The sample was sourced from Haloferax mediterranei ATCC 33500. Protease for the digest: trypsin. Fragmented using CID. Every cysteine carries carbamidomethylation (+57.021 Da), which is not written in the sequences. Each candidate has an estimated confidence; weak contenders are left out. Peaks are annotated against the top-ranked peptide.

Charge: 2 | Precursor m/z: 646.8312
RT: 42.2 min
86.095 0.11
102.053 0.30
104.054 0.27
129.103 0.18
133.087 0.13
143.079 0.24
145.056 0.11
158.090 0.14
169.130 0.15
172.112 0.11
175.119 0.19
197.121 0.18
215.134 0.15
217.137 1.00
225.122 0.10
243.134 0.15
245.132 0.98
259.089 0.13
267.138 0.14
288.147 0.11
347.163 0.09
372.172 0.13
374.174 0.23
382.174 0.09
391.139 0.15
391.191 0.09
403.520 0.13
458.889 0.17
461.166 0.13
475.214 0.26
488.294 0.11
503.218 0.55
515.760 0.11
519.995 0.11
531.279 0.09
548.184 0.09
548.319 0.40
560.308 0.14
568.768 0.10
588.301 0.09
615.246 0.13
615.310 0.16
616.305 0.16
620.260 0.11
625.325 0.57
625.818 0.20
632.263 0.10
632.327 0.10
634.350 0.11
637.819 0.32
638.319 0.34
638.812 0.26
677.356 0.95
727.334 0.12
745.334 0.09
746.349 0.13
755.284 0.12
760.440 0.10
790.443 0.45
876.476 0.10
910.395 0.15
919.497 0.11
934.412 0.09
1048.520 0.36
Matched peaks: {"86.095": "imm(L/I)", "104.054": "imm(M)", "158.090": "y1-NH3+", "175.119": "y1+", "217.137": "a2+", "225.122": "internal LE-H2O", "243.134": "internal LE", "245.132": "b2+", "374.174": "b3+", "503.218": "b4+", "515.760": "y8-H2O++", "531.279": "y4-NH3+", "548.319": "y4+", "616.305": "b5+", "637.819": "precursor-H2O++", "638.319": "precursor-NH3++", "677.356": "y5+", "727.334": "b6-H2O+", "745.334": "b6+", "790.443": "y6+", "919.497": "y7+", "1048.520": "y8+"}
Potential peptides:
  MLEEIETTK[Carbamyl]R [90%]
Modified residues: carbamylation on K9
Formula: C53H93N15O20S
Precursor mass error: +2.8 ppm
Intensity explained: 54%
Bond coverage: 6 of 9
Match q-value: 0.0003
From protein: A-type ATP synthase subunit D (atpD, I3R1D4)
Protein's organism: Haloferax mediterranei
Observed mass: 1291.648 Da
Order not fixed by the main ion series: M1-L2, T7-K9